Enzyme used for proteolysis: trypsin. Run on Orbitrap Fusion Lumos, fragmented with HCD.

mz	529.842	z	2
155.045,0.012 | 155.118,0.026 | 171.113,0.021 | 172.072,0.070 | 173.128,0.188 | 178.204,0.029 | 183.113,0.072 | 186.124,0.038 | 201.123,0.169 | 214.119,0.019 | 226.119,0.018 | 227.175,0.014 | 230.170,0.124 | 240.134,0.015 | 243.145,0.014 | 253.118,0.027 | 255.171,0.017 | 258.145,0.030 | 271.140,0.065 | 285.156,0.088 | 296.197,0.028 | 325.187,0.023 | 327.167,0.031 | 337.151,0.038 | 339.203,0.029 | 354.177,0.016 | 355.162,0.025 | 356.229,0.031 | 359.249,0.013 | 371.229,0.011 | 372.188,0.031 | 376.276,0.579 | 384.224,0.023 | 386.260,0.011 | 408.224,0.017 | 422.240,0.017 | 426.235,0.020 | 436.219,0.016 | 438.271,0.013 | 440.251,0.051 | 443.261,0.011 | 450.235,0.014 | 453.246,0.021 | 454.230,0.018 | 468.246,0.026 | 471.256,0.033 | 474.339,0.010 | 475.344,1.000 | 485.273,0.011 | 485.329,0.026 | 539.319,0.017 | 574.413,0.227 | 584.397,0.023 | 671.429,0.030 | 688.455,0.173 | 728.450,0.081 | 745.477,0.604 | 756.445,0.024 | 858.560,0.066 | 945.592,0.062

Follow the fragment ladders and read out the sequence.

In neutral form, the 2+ precursor at m/z 529.842 has a mass of 1057.669 Da.

Start at 19.018 (water plus a proton) and follow the y series from the C-terminus:
y1 376.276: +357.258 = K(+229.16)
y2 475.344: +99.068 = V
y3 574.413: +99.069 = V
y4 688.455: +114.042 = N
y5 745.477: +57.022 = G
y6 858.560: +113.083 = L/I
y7 945.592: +87.032 = S
From the last y ion to the intact peptide (MH+): 113.08 = L/I

Series: b; read from: N-terminus; start: a proton (1.007):
b2 201.123: +200.116 = possibly L/I + S, or T + V (order not shown)
b4 371.229: +170.106 = possibly A + V, or G + L/I (order not shown)
b5 485.273: +114.044 = N
Last b ion to MH+ minus water: 555.39 = a stretch that the mass alone does not identify

Peptide matched to the spectrum: ISIGNVVK[TMT6plex], computed mass 1057.670 Da. Telling L from I takes more than these masses.

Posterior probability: 0.99
Peak assignments: int(IG) = 171.11 | int(GN) = 172.07 | a2 = 173.13 | b2-H2O = 183.11 | int(NV-CO) = 186.12 | b2 = 201.12 | int(NV) = 214.12 | cleaved tag = 230.17 | int(SIG-H2O) = 240.13 | int(SIG) = 258.15 | int(GNV) = 271.14 | int(IGN) = 285.16 | b3-H2O = 296.20 | y1-NH3 = 359.25 | b4 = 371.23 | int(SIGN) = 372.19 | y1 = 376.28 | int(IGNV) = 384.22 | b5-NH3 = 468.25 | y2 = 475.34 | b5 = 485.27 | y3 = 574.41 | y4-NH3 = 671.43 | y4 = 688.46 | y5-NH3 = 728.45 | y5 = 745.48 | y6 = 858.56 | y7 = 945.59